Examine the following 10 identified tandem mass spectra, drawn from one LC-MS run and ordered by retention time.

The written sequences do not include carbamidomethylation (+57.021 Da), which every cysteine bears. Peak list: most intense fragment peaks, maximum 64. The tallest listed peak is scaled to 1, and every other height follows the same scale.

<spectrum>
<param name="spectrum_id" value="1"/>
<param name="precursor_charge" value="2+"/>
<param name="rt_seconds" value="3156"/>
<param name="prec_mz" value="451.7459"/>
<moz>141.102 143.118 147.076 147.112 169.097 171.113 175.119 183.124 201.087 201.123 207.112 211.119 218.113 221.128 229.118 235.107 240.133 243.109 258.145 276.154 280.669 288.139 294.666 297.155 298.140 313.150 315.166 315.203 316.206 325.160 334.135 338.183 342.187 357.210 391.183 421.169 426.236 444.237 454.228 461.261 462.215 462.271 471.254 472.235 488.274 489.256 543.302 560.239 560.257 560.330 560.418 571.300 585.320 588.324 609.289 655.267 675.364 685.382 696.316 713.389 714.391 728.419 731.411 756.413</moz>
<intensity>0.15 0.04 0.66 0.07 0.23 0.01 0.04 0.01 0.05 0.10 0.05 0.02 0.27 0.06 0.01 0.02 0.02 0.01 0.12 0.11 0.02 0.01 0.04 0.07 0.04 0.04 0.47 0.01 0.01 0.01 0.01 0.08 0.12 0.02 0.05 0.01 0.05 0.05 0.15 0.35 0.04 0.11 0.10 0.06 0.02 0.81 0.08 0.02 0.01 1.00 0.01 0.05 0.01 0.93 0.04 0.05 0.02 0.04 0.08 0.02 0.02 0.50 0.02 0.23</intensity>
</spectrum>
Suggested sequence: RANFVPAQ
P(correct): 99%
Competing matches: n/a
Mods: none
Order not shown by the fragments: R1-N3
Assigned peaks:
- int PA-CO, 141.10
- y1, 147.08
- int PA, 169.10
- y2-NH3, 201.09
- b2-NH3, 211.12
- y2, 218.11
- b5²⁺, 294.67
- y3-H2O, 297.16
- y3-NH3, 298.14
- y3, 315.17
- b3-NH3, 325.16
- b3, 342.19
- a4, 461.26
- b4, 489.26
- a5, 560.33
- b5-NH3, 571.30
- b5, 588.32
- b6, 685.38
- a7, 728.42
- b7, 756.41
Likely also present: KIDNPSSFADEK (3+), giving y1 147.11, y2 276.15, b3 357.21, y3 391.18, y4 462.22, b4 471.25, y5 609.29, y6 696.32

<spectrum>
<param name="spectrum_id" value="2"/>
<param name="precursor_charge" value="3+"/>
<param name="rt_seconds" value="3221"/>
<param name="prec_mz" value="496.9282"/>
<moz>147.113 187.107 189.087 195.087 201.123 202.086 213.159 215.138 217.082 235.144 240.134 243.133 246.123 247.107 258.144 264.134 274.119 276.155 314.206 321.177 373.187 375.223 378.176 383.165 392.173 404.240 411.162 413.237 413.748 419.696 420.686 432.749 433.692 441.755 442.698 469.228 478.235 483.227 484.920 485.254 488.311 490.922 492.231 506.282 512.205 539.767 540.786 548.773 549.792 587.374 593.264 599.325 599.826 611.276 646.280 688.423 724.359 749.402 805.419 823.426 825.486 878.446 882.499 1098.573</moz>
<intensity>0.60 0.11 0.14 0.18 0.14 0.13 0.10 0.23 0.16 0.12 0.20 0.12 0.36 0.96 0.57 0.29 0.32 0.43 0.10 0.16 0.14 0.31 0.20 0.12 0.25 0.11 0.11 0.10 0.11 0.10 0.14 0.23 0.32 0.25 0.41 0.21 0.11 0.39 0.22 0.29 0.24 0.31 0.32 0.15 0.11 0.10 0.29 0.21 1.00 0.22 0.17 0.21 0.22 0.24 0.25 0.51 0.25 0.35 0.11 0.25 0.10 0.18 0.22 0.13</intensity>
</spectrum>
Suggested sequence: QYVSEGHTVIVEK
P(correct): 99%
Competing matches: n/a
Mods: none
Order not shown by the fragments: Q1-Y2
Assigned peaks:
- y1, 147.11
- int VS, 187.11
- int SE-CO, 189.09
- int GH, 195.09
- int TV, 201.12
- int VI, 213.16
- int SE, 217.08
- y2-H2O, 258.14
- a2, 264.13
- b2-H2O, 274.12
- y2, 276.16
- int TVI, 314.21
- b3-H2O, 373.19
- y3, 375.22
- b7-H2O²⁺, 392.17
- y7-H2O²⁺, 404.24
- int SEGH, 411.16
- y8-H2O²⁺, 432.75
- y8²⁺, 441.76
- b8-H2O²⁺, 442.70
- b4, 478.24
- y4, 488.31
- p-H2O³⁺, 490.92
- b9-H2O²⁺, 492.23
- y9²⁺, 506.28
- y10-H2O²⁺, 540.79
- b10-H2O²⁺, 548.77
- y10²⁺, 549.79
- y5, 587.37
- y11²⁺, 599.33
- y11²⁺+i, 599.83
- b6-H2O, 646.28
- y6, 688.42
- y7, 825.49
- y8, 882.50
- y10, 1098.57

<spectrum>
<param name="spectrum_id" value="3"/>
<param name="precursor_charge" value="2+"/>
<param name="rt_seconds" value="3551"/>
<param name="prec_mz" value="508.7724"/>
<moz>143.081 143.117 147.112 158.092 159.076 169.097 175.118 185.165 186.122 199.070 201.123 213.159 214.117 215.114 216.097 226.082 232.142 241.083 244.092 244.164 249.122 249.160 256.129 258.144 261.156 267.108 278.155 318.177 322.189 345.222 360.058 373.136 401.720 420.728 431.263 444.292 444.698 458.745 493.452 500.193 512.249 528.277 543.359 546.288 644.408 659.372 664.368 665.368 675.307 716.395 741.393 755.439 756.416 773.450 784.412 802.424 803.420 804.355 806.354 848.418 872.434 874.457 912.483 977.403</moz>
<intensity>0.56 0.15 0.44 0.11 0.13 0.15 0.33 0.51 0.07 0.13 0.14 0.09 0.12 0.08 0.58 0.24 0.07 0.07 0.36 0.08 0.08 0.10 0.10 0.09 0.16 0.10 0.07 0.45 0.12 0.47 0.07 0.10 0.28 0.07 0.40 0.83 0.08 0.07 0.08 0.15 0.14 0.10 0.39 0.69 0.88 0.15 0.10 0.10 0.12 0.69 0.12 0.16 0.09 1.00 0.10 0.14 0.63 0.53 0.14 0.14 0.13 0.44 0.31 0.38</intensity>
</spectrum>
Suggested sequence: NEETVVIGR
P(correct): 99%
Competing matches: n/a
Mods: none
Order not shown by the fragments: N1-E2
Assigned peaks:
- y1-NH3, 158.09
- y1, 175.12
- y2-NH3, 215.11
- a2, 216.10
- b2-H2O, 226.08
- y2, 232.14
- b2, 244.09
- y3, 345.22
- b3, 373.14
- y4, 444.29
- y5, 543.36
- y6, 644.41
- y7-H2O, 755.44
- y7-NH3, 756.42
- y7, 773.45

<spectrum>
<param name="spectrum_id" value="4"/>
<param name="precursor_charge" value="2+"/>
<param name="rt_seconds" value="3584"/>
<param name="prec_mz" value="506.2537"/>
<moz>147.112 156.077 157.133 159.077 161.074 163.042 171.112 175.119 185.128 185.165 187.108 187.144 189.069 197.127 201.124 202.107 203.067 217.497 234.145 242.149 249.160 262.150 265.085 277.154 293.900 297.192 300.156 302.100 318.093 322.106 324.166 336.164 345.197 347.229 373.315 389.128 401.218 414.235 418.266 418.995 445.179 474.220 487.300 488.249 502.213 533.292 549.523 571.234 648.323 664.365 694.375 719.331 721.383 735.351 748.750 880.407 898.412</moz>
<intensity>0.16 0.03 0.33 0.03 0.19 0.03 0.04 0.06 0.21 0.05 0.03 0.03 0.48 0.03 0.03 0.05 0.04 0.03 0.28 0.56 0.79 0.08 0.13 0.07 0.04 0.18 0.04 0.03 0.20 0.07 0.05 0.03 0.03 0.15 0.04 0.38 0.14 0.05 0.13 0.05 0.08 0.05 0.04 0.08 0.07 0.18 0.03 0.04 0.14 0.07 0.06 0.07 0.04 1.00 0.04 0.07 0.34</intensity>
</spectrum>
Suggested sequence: LYSDDALSK
P(correct): 99%
Competing matches: n/a
Mods: none
Order not shown by the fragments: none
Assigned peaks:
- y1, 147.11
- int AL-CO, 157.13
- int AL, 185.13
- y4-NH3²⁺, 201.12
- int SD, 203.07
- y2, 234.15
- a2, 249.16
- b2, 277.15
- int DAL, 300.16
- int DDA, 302.10
- int SDD, 318.09
- y3, 347.23
- int SDDA, 389.13
- y4, 418.27
- y5, 533.29
- y6, 648.32
- y7, 735.35
- y8-H2O, 880.41
- y8, 898.41

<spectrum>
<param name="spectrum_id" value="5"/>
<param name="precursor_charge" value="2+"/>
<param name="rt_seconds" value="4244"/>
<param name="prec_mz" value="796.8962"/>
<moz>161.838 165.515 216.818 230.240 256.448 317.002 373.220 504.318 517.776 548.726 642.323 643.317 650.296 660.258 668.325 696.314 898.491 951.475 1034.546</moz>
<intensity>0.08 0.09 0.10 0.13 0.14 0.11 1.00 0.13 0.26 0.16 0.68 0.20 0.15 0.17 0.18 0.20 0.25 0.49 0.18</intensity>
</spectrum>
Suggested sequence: LMDQAHVGVPGDPTR
P(correct): 90%
Competing matches: n/a
Mods: none
Order not shown by the fragments: L1-A5, V7-V9, P10-D12, P13-R15
Assigned peaks:
- y3, 373.22
- y10²⁺, 517.78
- y6, 642.32
- a6, 668.33
- b6, 696.31
- b9, 951.48
- y10, 1034.55

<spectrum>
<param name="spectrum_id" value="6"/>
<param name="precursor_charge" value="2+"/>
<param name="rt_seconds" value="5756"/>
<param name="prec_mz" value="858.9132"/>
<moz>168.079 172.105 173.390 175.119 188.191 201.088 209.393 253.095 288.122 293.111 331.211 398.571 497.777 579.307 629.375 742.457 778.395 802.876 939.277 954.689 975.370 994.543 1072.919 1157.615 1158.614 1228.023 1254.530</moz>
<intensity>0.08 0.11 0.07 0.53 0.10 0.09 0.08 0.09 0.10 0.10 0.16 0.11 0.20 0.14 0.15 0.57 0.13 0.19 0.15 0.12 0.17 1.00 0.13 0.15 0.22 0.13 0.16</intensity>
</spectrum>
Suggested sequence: LSDDEYHDLQNVIR
P(correct): 90%
Competing matches: n/a
Mods: none
Order not shown by the fragments: L1-E5, H7-D8, Q10-I13
Assigned peaks:
- y1, 175.12
- int HD, 253.10
- int EY, 293.11
- y8²⁺, 497.78
- y9²⁺, 579.31
- y5, 629.38
- y6, 742.46
- b8, 975.37
- y8, 994.54
- y9, 1157.62

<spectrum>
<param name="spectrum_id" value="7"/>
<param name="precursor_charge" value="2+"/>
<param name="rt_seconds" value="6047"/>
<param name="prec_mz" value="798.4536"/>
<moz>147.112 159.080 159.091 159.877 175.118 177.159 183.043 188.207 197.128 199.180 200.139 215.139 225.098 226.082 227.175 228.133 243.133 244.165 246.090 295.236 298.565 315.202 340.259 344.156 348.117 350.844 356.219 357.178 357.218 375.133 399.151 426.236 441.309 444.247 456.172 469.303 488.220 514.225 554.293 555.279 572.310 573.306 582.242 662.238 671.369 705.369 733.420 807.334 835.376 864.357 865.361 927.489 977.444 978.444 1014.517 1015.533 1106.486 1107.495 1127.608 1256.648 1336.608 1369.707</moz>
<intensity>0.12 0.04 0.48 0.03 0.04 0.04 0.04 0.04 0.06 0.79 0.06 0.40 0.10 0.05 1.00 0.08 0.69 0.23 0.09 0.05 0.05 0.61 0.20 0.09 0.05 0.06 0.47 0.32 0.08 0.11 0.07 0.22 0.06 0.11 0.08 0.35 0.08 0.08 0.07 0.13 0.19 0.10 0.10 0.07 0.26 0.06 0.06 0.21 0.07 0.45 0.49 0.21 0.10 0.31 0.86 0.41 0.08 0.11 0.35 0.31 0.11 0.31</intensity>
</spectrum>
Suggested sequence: ILLEISQQVQEPAK
P(correct): 99%
Competing matches: n/a
Mods: none
Order not shown by the fragments: P12-A13
Assigned peaks:
- y1, 147.11
- a2, 199.18
- y2-H2O, 200.14
- b2, 227.18
- int QV, 228.13
- y3, 315.20
- b3, 340.26
- int SQQ, 344.16
- int LLE, 356.22
- y4-H2O, 426.24
- a4, 441.31
- y4, 444.25
- b4, 469.30
- y5-H2O, 554.29
- y5-NH3, 555.28
- y5, 572.31
- y6, 671.37
- y8, 927.49
- y9, 1014.52
- y10, 1127.61
- y11, 1256.65
- y12, 1369.71
Likely also present: LENMEIGPEGDMMK (2+), giving b2 243.13, b3 357.18, b4 488.22, y7 807.33, y8 864.36, y9 977.44, y10 1106.49

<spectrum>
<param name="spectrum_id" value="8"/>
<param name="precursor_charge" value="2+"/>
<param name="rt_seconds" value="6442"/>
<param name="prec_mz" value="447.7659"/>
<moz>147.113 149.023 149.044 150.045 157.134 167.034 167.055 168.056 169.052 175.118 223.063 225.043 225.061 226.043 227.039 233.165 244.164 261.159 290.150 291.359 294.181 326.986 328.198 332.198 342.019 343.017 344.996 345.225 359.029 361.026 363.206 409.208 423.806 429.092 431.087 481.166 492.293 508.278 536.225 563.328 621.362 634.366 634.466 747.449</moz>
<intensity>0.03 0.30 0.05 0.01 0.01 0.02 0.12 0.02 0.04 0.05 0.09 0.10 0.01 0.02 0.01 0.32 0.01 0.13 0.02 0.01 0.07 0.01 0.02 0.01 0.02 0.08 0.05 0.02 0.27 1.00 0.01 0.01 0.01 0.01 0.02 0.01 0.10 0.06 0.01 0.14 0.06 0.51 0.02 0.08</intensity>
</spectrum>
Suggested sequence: FLAAFIGR
P(correct): 90%
Competing matches: n/a
Mods: none
Order not shown by the fragments: I6-G7
Assigned peaks:
- y1, 175.12
- a2, 233.17
- b2, 261.16
- int AAF, 290.15
- y3-NH3, 328.20
- b3, 332.20
- y3, 345.23
- y4, 492.29
- y5, 563.33
- y6, 634.37
- y7, 747.45

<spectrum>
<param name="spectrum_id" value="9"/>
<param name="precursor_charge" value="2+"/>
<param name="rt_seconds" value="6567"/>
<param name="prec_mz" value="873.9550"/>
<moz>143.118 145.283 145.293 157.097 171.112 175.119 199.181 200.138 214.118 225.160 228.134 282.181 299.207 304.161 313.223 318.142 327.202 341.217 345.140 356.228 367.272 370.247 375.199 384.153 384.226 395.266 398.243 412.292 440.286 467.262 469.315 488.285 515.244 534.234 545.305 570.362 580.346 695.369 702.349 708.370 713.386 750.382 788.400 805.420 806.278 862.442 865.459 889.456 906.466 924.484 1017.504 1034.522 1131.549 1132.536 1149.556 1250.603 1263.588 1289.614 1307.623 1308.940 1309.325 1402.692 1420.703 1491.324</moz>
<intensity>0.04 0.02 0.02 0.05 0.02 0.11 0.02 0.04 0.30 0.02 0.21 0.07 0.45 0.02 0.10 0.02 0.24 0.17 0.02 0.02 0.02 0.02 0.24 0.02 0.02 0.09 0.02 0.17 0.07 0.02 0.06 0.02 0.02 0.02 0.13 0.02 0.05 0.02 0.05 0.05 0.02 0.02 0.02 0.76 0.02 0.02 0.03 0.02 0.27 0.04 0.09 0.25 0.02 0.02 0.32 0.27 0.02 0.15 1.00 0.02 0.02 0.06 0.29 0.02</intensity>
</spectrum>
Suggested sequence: VGGLLGTDQTPYGIAER
P(correct): 99%
Competing matches: n/a
Mods: none
Order not shown by the fragments: V1-G2
Assigned peaks:
- int GL-CO, 143.12
- b2, 157.10
- int GL, 171.11
- y1, 175.12
- b3, 214.12
- int GGL, 228.13
- a4, 299.21
- y2, 304.16
- int PYG, 318.14
- b4, 327.20
- int GGLL, 341.22
- int TDQ, 345.14
- y3, 375.20
- a5, 412.29
- b5, 440.29
- y4, 488.29
- y5, 545.31
- b7-H2O, 580.35
- b8-H2O, 695.37
- y13-NH3²⁺, 702.35
- y6, 708.37
- b8, 713.39
- y7-NH3, 788.40
- y7, 805.42
- y8, 906.47
- b10-H2O, 924.48
- y9-NH3, 1017.50
- y9, 1034.52
- y10-H2O, 1131.55
- y10-NH3, 1132.54
- y10, 1149.56
- y11, 1250.60
- y12-H2O, 1289.61
- y12, 1307.62
- y13-H2O, 1402.69
- y13, 1420.70

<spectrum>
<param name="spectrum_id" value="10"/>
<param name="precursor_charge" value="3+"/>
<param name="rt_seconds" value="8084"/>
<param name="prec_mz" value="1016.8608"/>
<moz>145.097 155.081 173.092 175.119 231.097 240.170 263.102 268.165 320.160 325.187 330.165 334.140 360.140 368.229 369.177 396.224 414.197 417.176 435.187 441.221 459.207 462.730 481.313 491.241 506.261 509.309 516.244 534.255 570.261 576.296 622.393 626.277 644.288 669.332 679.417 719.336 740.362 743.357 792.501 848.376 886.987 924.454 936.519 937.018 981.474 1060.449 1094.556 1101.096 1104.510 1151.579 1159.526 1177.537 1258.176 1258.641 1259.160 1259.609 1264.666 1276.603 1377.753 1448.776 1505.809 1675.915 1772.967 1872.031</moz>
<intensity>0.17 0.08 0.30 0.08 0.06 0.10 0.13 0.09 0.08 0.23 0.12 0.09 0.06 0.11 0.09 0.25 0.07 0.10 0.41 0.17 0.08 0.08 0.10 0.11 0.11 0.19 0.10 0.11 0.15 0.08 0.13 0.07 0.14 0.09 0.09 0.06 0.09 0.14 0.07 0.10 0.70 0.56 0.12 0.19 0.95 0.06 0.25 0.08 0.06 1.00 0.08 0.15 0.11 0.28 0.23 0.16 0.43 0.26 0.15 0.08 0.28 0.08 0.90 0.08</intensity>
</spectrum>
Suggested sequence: TAFDVGQETEVVPGIGALLGLGPSAVEHER
P(correct): 99%
Competing matches: n/a
Mods: none
Order not shown by the fragments: T1-A2, G6-Q7, T9-V11, G14-I15, P23-S24, H28-E29
Assigned peaks:
- a2, 145.10
- b2-H2O, 155.08
- b2, 173.09
- y1, 175.12
- int ET, 231.10
- int FD, 263.10
- int PGI, 268.17
- b3, 320.16
- int PGIG, 325.19
- int TEV, 330.17
- int AFD, 334.14
- int ETE, 360.14
- int PGIGA, 396.22
- int VGQE, 414.20
- b4-H2O, 417.18
- b4, 435.19
- y3, 441.22
- int ETEV, 459.21
- y8²⁺, 462.73
- y9²⁺, 491.24
- a5, 506.26
- int PGIGAL, 509.31
- b5-H2O, 516.24
- b5, 534.26
- y4, 570.26
- y11²⁺, 576.30
- y5, 669.33
- b7, 719.34
- y6, 740.36
- b8, 848.38
- y18²⁺, 886.99
- y8, 924.45
- y19²⁺, 936.52
- y19²⁺+i, 937.02
- y9, 981.47
- b10-H2O, 1060.45
- y10, 1094.56
- y22²⁺, 1101.10
- y11, 1151.58
- b11-H2O, 1159.53
- b11, 1177.54
- y12, 1264.67
- b12, 1276.60
- y13, 1377.75
- y14, 1448.78
- y15, 1505.81
- y17, 1675.92
- y18, 1772.97
- y19, 1872.03

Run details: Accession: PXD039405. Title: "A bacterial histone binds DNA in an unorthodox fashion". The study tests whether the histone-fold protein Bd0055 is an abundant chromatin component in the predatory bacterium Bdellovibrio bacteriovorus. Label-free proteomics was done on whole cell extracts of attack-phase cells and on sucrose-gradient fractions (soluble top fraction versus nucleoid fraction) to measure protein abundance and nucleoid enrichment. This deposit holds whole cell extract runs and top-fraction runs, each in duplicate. Whole cell extracts or sucrose-gradient fractions digested with LysC/trypsin (iST PreOmics kit); nano-LC C18 with DMSO/formic acid gradients; data-dependent positive mode on Q Exactive (HCD) or LTQ Orbitrap Velos (CID); MaxQuant label-free quantification. Sample details: organism: Bdellovibrio bacteriovorus; material: cells; extract: whole cell extract; method: Q Exactive, HCD, 120 min gradient. Peptides were generated by digestion with trypsin. For these spectra the fragmentation method was HCD.